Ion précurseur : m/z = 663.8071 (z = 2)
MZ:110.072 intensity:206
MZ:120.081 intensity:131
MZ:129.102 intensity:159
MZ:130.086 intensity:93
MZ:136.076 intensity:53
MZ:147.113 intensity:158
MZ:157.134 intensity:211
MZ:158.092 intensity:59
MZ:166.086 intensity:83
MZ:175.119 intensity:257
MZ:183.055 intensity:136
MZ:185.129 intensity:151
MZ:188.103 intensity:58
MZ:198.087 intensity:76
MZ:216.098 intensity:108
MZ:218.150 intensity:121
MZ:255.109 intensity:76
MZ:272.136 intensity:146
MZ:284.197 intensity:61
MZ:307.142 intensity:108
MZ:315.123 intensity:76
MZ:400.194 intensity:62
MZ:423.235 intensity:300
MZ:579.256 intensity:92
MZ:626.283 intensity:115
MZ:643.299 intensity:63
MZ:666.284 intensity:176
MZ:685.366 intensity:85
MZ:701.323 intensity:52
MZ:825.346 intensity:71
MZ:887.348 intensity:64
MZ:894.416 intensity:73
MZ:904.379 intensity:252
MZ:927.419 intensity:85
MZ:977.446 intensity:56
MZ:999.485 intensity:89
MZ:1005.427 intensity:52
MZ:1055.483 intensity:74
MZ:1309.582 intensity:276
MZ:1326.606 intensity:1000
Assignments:
ion	m/z
y1 +R	175.119
y3 +TF	423.235
y5 +YD	701.323
y7 +PE	927.419
y8 +Q	1055.483
b2 +RD	272.136
b3 +Q	400.194
b5 +PE	626.283
b7 +YD	904.379
b8 +T	1005.427
y1-NH3	158.092
b2-NH3	255.109
b7-NH3	887.348
p	1326.606
immonium F	120.081
immonium Y	136.076
Top hit: RDQPEYDTFR (prob. 0.99)
Mods: none | Monoisotopic mass: 1325.6000 Da | Mass error: -0.3 ppm | Explained intensity: 50% | Neutral mass: 1325.600 Da | Residues the ladder does not order: R1-D2, P4-E5, Y6-D7

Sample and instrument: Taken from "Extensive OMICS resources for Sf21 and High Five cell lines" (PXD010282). Species listed for the study: Spodoptera frugiperda and Trichoplusia ni. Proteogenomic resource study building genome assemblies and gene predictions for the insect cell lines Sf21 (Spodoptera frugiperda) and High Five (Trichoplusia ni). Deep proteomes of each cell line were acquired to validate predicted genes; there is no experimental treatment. The sample: strain: Sf21; material: cells; extract: tryptic peptides, high pH reversed-phase prefractionated; method: MaxQuant Andromeda peak list, HCD FTMS. Protease used: trypsin. Peaks come from MaxQuant's processed lists, in which most multiply charged fragments are given as 1+.